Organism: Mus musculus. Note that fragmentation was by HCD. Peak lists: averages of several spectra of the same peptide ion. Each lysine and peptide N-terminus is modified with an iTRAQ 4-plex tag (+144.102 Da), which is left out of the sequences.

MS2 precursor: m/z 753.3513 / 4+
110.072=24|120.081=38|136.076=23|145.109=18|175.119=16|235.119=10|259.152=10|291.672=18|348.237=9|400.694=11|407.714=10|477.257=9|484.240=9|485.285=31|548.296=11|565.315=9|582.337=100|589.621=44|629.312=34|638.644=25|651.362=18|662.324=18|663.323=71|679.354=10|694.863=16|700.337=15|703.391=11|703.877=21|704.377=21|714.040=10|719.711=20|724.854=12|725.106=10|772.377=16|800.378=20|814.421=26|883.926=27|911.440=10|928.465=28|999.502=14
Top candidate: NAFADHPHKSDGSNFANYS[+79.9663]PPVNR
ID confidence: 99%
Alternative assignments: nothing close
PTMs: phosphorylation on S19 | Calculated monoisotopic mass: 3009.3763 Da | Intensity explained: 77% | Bonds covered: 12 of 23 | Source protein: AMSH-like protease (Stambpl1, Q76N33) | Location: 224-247
Identified fragments: 175.119 y1 +R, 485.285 y4 +PVN, 582.337 y5 +P, 291.672 y5++, 259.152 b1 +N, 477.257 b3 +AF, 548.296 b4 +A, 663.323 b5 +D, 800.378 b6 +H, 400.694 b6++, 883.926 b14++, 589.621 b14+++, 638.644 b15+++ +F, 662.324 b16+++ +A, 700.337 b17+++ +N, 565.315 y5-NH3, 651.362 y6-H3PO4, 814.421 y7-H3PO4, 407.714 y7-H3PO4++, 928.465 y8-H3PO4, 999.502 y9-H3PO4, 772.377 a6, 235.119 HP internal, 110.072 imm H, 120.081 imm F, 136.076 imm Y, 145.109 intact tag